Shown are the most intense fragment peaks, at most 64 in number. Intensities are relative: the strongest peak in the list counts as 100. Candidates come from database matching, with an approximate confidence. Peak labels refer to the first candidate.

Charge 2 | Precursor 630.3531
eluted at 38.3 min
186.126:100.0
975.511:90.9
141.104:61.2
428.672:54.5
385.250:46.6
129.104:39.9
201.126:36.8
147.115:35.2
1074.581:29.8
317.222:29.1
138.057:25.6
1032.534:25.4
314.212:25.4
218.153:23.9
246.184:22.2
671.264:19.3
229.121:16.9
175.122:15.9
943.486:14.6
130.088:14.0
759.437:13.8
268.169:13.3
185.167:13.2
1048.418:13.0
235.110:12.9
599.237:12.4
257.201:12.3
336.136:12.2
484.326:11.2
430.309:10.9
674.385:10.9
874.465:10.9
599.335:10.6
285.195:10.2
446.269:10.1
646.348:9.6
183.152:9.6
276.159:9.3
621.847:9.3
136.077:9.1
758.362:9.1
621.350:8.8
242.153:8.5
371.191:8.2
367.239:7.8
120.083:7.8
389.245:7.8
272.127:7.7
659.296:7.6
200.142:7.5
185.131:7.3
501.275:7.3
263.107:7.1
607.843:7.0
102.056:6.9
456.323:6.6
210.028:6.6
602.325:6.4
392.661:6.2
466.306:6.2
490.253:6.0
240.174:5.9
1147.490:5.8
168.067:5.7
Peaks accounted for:
147.115 → y1 +K
218.153 → y2 +A
317.222 → y3 +V
446.269 → y4 +E
646.348 → y6 +AE
759.437 → y7 +L
874.465 → y8 +D
975.511 → y9 +T
1074.581 → y10 +V
186.126 → b1 +[Carbamidomethyl]-K
285.195 → b2 +V
501.275 → b4 +TD
943.486 → b8
129.104 → y1-18
130.088 → y1-17
200.142 → y2-18
201.126 → y2-17
268.169 → b2-17
257.201 → a2
621.350 → parent-18(2+)
621.847 → parent-17(2+)
185.131 → internal LA
229.121 → internal DL
102.056 → imm. E
ID: [Carbamidomethyl]-KVTDLAEEVAK
Estimated confidence: more likely than not
Next best: K[Carbamidomethyl]VTDLAEEVAK, less likely
Precursor neutral mass: 1258.692 Da

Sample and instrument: Protein digestion was performed with trypsin. Setup: Q Exactive HF-X, HCD.